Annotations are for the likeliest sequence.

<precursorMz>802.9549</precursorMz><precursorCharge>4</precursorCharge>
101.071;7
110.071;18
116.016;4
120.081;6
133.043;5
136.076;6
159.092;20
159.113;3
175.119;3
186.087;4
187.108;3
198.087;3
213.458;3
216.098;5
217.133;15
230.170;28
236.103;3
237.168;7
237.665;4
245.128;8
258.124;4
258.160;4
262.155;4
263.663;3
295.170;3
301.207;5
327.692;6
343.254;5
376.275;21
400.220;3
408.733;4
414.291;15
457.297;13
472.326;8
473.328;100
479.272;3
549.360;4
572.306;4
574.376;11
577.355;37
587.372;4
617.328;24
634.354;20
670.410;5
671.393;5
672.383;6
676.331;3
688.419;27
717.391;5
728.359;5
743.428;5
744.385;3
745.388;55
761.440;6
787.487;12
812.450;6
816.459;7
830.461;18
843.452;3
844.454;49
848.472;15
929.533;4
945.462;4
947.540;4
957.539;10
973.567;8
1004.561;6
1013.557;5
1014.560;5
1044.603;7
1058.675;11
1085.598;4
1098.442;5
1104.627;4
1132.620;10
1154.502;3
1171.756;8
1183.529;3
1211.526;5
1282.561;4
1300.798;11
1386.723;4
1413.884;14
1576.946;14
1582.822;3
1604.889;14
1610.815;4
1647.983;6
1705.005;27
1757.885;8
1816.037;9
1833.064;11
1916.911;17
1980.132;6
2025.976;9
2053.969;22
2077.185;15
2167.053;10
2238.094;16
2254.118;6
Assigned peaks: y1+ at 376.275; y2+ at 473.328; y2++ at 237.168; y3+ at 587.372; y5+ at 1058.675; y6+ at 1171.756; y7+ at 1300.798; y8+ at 1413.884; y9+ at 1576.946; y10+ at 1647.983; y11+ at 1705.005; y12+ at 1833.064; y13+ at 1980.132; y14+ at 2077.185; b1+ at 301.207; b2+ at 414.291; b3+ at 577.355; b5+ at 761.440; b6+ at 848.472; b7+ at 947.540; b8+ at 1004.561; b9+ at 1132.620; y12-NH3+ at 1816.037; b5-H2O+ at 743.428; b6-H2O+ at 830.461; b7-H2O+ at 929.533; a3+ at 549.360; a9+ at 1104.627; immonium Q at 101.071; immonium F at 120.081; immonium Y at 136.076; cleaved tag at 230.170
Matches:
- [TMT6plex]-ALYPSSVGQPFQGAYLEINK[TMT6plex]NPK[TMT6plex] (99%)
Elemental formula: C140[13C]12H237N32[15N]3O40
Mass error: +0.1 ppm
From protein: Unconventional myosin-Ib (MYO1B, O43795)
Protein positions: 953-975
Taxon: Homo sapiens
Measured neutral mass: 3207.790 Da

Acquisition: In terms of species, the sample is from Homo sapiens. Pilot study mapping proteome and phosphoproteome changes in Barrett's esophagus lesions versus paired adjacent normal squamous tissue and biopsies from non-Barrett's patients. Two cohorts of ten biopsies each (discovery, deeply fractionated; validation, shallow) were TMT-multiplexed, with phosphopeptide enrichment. Experimental condition: material: esophageal biopsy; multiplexed: Barrett's esophagus, paired adjacent normal and non-Barrett's control biopsies. Proteins were proteolysed with trypsin. Mass spectrometer used: Q Exactive HF-X. The software merged each recognised isotope cluster into one peak at charge 1.